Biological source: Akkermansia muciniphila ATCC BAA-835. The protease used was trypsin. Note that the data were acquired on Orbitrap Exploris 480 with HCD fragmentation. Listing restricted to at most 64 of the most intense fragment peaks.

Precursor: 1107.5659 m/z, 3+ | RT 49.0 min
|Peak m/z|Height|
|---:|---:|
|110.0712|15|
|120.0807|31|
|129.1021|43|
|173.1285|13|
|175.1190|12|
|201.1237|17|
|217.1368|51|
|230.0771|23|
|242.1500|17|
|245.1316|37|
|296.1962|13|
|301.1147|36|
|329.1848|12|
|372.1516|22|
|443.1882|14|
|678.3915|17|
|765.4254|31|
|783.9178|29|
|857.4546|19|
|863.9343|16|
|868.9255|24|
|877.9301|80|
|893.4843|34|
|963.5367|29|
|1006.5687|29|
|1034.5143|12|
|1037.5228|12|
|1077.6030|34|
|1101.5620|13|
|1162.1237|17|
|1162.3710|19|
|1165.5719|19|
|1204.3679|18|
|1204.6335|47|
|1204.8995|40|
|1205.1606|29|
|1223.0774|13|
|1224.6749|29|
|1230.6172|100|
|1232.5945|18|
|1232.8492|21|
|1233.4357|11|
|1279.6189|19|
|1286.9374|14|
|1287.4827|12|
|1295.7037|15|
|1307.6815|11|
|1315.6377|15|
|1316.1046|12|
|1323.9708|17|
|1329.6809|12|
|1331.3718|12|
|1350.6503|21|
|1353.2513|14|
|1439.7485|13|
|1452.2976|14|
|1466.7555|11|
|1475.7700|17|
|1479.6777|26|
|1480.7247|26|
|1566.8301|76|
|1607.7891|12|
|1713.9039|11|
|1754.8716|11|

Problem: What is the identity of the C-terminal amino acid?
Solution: That is arginine (R).

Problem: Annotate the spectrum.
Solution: 175.1190 is y(1) +R; 678.3915 is y(6); 765.4254 is y(7) +S; 893.4843 is y(8) +Q; 1006.5687 is y(9) +L; 1077.6030 is y(10) +A; 1224.6749 is y(11) +F; 1295.7037 is y(12) +A; 1566.8301 is y(15) +PSS; 783.9178 is y(15)++; 1713.9039 is y(16) +F; 857.4546 is y(16)++; 1439.7485 is y(26)++; 230.0771 is b(2) +DN; 301.1147 is b(3) +A; 372.1516 is b(4) +A; 443.1882 is b(5) +A; 1279.6189 is b(12); 1350.6503 is b(13) +A; 1479.6777 is b(14) +E; 1607.7891 is b(15) +K; 877.9301 is b(16)++ +F; 1466.7555 is y(27)-NH3++; 868.9255 is b(16)-H2O++; 1101.5620 is p-H2O+++; 242.1500 is internal LQ; 329.1848 is internal AEK; 120.0807 is immonium F

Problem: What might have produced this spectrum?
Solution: DNAAAGAFYRELAEKFPSSAFALQSGGYLLR (confident, 99%)

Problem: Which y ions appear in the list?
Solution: y1, y6, y7, y8, y9, y10, y11, y12, y15, y16 and y26.

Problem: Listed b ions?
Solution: b2, b3, b4, b5, b12, b13, b14, b15 and b16.

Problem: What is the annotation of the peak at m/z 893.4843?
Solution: Peak at m/z 893.4843, assigned y(8): the last 8 residues (QSGGYLLR), charge 1+.